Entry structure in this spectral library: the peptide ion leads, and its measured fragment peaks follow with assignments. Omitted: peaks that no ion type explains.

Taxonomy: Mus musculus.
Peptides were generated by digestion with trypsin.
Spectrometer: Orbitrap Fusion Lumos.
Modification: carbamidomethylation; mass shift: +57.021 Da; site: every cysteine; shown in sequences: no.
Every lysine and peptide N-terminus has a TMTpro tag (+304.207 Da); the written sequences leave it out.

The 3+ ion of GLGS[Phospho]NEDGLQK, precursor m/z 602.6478
226.16/32 = y1++
290.19/36 = y2++
305.21/184 = intact tag
362.24/242 = b1
447.32/133 = a2
451.32/999 = y1
475.32/602 = b2
532.34/137 = b3
561.37/307 = y2-H2O
562.35/652 = y2-NH3
579.38/724 = y2
692.46/42 = y3
715.40/508 = b5-H3PO4
749.48/94 = y4
844.45/311 = b6-H3PO4
864.51/44 = y5
959.47/255 = b7-H3PO4
1016.50/493 = b8-H3PO4
1114.47/73 = b8
1129.58/41 = b9-H3PO4
Probability correct: 99%